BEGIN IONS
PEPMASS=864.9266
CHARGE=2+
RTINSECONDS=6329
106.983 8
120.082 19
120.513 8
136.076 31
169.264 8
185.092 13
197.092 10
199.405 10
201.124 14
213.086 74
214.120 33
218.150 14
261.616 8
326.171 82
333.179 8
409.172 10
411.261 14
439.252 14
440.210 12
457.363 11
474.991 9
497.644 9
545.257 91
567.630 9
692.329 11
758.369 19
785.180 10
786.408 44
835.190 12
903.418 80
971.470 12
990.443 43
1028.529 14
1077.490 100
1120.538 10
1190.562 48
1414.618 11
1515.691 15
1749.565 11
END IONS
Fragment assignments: 218.150 y2+ +AK; 333.179 y3+ +D; 545.257 y5+ +PD; 692.329 y6+ +F; 903.418 y8+ +PN; 990.443 y9+ +S; 1077.490 y10+ +S; 1190.562 y11+ +L; 758.369 y14++ +PDL; 214.120 b2+ +VN; 201.124 y2-NH3+; 197.092 b2-NH3+; 409.172 b4-NH3+; 185.092 int SP; 213.086 int PD; 326.171 int PDL; 439.252 int PDLL; 120.082 Imm-F
Matches:
1) VNPDLLSSPNFPDDAK | 99%
Modifications: none
Share of listed intensity explained: 71%
Backbone bonds with an ion: 9 of 15
Observed mass: 1727.839 Da

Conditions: Organism of origin: Homo sapiens. Experimental condition: method: Q Exactive, LC-MS/MS. Spectra were acquired by HCD fragmentation.